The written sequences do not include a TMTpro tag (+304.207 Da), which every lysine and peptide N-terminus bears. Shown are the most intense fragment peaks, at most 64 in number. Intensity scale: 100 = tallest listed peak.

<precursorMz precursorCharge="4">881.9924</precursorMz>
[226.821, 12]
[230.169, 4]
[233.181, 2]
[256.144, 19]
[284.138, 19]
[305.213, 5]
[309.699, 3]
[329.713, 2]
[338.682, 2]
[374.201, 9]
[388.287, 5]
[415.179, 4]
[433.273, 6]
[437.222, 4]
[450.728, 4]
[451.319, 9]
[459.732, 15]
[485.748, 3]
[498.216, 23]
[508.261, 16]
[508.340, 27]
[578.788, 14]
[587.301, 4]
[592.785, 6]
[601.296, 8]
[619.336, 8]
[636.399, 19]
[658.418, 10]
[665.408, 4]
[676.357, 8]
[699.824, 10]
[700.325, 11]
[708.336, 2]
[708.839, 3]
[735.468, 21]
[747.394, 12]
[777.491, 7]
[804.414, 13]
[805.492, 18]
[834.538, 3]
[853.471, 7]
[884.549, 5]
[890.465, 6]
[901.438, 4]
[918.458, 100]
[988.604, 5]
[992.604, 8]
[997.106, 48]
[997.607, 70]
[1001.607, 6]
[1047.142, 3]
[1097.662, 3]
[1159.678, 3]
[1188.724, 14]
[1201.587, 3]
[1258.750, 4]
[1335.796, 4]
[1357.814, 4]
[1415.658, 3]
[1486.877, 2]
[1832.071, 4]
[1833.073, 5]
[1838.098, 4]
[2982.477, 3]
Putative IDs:
1. QADGAGNPWMTVPQKFPVGTVVQGK: 0.99
Elemental formula: C141[13C]21H257N35[15N]6O43S; Precursor mass error: -0.7 ppm; Intensity explained: 68%; Bond coverage: 17 of 24; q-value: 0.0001; From protein: 30S ribosomal protein S1 (B9G79_12765, A0A1Z3NA98); Location: 278-302; Organism: Bdellovibrio bacteriovorus; Neutral mass: 3523.940 Da
Explained peaks:
| m/z | ion |
|---|---|
| 918.46 | b7 |
| 997.61 | y13++ M+1 |
| 997.11 | y13++ |
| 508.34 | y2 |
| 735.47 | y4 |
| 284.14 | PW internal |
| 636.40 | y3 |
| 256.14 | PW-CO internal |
| 805.49 | PQKF internal |
| 1188.72 | y9 |
| 804.41 | b6 |
| 747.39 | b5 |
| 658.42 | PQK internal |
| 451.32 | y1 |
| 619.34 | b3 |
| 676.36 | b4 |
| 992.60 | y7 |
| 433.27 | b1 |
| 890.47 | a7 |
| 1001.61 | PQKFPV internal |
| 305.21 | cleaved tag |
| 884.55 | y11++ |
| 901.44 | b7-NH3 |
| 1335.80 | y10 |
| 415.18 | PWM internal |
| 834.54 | y5 |
| 1415.66 | b11-H2O |
| 1201.59 | b9 |

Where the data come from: Source organism: Bdellovibrio bacteriovorus HD100. Protease: trypsin. What were the spectra measured on? Orbitrap Fusion Lumos.